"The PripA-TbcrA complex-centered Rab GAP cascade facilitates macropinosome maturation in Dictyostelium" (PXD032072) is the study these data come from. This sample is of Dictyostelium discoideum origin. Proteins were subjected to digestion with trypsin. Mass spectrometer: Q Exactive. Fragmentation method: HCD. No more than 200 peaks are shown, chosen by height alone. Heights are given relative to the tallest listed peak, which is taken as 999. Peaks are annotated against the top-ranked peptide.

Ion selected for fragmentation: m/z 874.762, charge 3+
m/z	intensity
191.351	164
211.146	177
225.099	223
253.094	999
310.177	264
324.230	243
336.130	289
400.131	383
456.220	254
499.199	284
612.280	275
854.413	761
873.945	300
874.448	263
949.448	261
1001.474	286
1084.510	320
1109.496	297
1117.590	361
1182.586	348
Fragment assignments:
225.099	a2
253.094	b2
310.177	y2
336.130	b3-64
400.131	b3
499.199	b4
612.280	b5
854.413	b7
949.448	y17^2
1001.474	b8
1109.496	y9
Proposed peptide: DHM(ox)VLLEFVTAAGITHGM(ox)DELYK
Confidence: 0.90
Could also be: none
Modifications: oxidation on M3 and oxidation on M18 | Chemical formula: C116H180N28O37S2 | Theoretical neutral mass: 2621.2506 Da | Bonds covered: 9 of 22 | Species: Aequorea victoria | Neutral mass: 2621.264 Da